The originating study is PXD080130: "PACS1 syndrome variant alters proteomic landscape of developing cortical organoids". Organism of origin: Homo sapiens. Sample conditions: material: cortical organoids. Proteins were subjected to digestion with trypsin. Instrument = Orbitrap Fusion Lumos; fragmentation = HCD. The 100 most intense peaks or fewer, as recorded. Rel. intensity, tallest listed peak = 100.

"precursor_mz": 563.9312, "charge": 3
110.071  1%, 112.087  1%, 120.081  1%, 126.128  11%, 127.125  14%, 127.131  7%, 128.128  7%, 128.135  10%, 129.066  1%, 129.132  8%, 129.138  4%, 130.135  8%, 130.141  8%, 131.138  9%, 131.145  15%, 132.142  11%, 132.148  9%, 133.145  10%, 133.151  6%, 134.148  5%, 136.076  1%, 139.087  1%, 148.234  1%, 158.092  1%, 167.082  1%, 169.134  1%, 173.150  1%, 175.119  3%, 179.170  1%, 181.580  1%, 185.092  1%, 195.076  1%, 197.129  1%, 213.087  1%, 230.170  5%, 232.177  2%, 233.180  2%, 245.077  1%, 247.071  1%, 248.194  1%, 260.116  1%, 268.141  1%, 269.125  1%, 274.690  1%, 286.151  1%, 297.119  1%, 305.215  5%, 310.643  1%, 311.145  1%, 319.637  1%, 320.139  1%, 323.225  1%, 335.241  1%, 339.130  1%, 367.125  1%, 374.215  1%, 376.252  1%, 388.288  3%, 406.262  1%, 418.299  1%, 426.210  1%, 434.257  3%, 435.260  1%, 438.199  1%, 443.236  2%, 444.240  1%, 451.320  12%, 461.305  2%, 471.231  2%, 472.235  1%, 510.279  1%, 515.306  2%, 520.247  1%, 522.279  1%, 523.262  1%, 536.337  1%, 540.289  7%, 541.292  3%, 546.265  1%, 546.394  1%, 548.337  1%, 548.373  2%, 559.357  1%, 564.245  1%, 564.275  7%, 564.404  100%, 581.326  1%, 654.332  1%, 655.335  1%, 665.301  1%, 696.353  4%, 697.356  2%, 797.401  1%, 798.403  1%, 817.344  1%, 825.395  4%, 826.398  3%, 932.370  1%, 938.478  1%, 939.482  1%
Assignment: [TMTpro]-EFDELNPS[Phospho]AQR (0.99)
Molecular formula: C63[13C]7H110N17[15N]2O27P; Theoretical neutral mass: 1688.7732 Da; Share of listed intensity explained: 54%; Bonds covered: 8 of 10; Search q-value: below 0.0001; Protein match: Sarcoplasmic/endoplasmic reticulum calcium ATPase 2 (ATP2A2, P16615); Protein positions: 656-666; Protein's organism: Homo sapiens; Order taken from the database: P7-S8, A9-Q10
Marked peaks: immonium R-NH3 at 112.087 | immonium F at 120.081 | reporter ion at 126.128 | reporter ion at 127.125 | reporter ion at 127.131 | reporter ion at 128.128 | reporter ion at 128.135 | reporter ion at 129.132 | reporter ion at 129.138 | reporter ion at 130.135 | reporter ion at 130.141 | reporter ion at 131.138 | reporter ion at 131.145 | reporter ion at 132.142 | reporter ion at 132.148 | reporter ion at 133.145 | reporter ion at 133.151 | reporter ion at 134.148 | y1-NH3 at 158.092 | y1 at 175.119 | y2-NH3 at 286.151 | intact tag at 305.215 | y5²⁺ at 319.637 | y5²⁺+i at 320.139 | y3 at 374.215 | a1 at 406.262 | b1 at 434.257 | b1+i at 435.260 | y4-H3PO4 at 443.236 | y4-H3PO4+i at 444.240 | y5-H3PO4 at 540.289 | y5-H3PO4+i at 541.292 | b2 at 581.326 | y6-H3PO4 at 654.332 | y6-H3PO4+i at 655.335 | b3 at 696.353 | b3+i at 697.356 | a4 at 797.401 | a4+i at 798.403 | b4 at 825.395 | b4+i at 826.398 | b5 at 938.478